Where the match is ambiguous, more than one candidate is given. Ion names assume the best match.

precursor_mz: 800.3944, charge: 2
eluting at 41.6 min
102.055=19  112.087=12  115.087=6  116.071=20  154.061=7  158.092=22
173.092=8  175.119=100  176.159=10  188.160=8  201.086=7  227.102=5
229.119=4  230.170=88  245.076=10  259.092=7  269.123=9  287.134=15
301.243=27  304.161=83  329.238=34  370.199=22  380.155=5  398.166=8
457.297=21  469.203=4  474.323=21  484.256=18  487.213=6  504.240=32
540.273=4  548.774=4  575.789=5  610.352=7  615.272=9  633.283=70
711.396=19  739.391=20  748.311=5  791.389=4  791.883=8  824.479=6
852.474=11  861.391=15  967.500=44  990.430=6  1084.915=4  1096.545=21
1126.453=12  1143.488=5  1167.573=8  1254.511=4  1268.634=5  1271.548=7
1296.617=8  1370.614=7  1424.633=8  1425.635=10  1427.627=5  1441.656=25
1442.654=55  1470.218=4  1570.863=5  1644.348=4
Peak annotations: 102.055 is imm(E), 112.087 is imm(R-NH3), 158.092 is y1-NH3, 173.092 is internal EA-CO, 175.119 is y1, 201.086 is internal EA, 229.119 is internal LD, 230.170 is intact tag, 245.076 is internal DE, 259.092 is internal EE, 287.134 is y2-NH3, 301.243 is a1, 304.161 is y2, 329.238 is b1, 457.297 is b2, 484.256 is b6++, 487.213 is y4-NH3, 504.240 is y4, 548.774 is b7++, 610.352 is b3, 615.272 is y5-H2O, 633.283 is y5, 711.396 is a4, 739.391 is b4, 748.311 is y6, 791.389 is parent-H2O++, 791.883 is parent-NH3++, 824.479 is a5, 852.474 is b5, 861.391 is y7, 967.500 is b6, 990.430 is y8, 1096.545 is b7, 1126.453 is y9-NH3, 1143.488 is y9, 1167.573 is b8, 1254.511 is y10-NH3, 1268.634 is a9, 1271.548 is y10, 1296.617 is b9
Candidate peptides:
1. [+229.1629]-VQH[+15.9949]ELDEAEER: 90%
Mods: a TMT 6/10/11-plex tag on the N-terminus and oxidation on H3; Calculated mass: 1598.7739 Da; Precursor mass error: +0.2 ppm; Explained intensity: 76%; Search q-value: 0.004

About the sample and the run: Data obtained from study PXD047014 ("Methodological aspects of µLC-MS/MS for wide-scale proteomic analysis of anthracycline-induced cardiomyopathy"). The sample analysed here came from Oryctolagus cuniculus. The digesting enzyme was trypsin. Acquisition details: instrument Q Exactive, fragmentation HCD.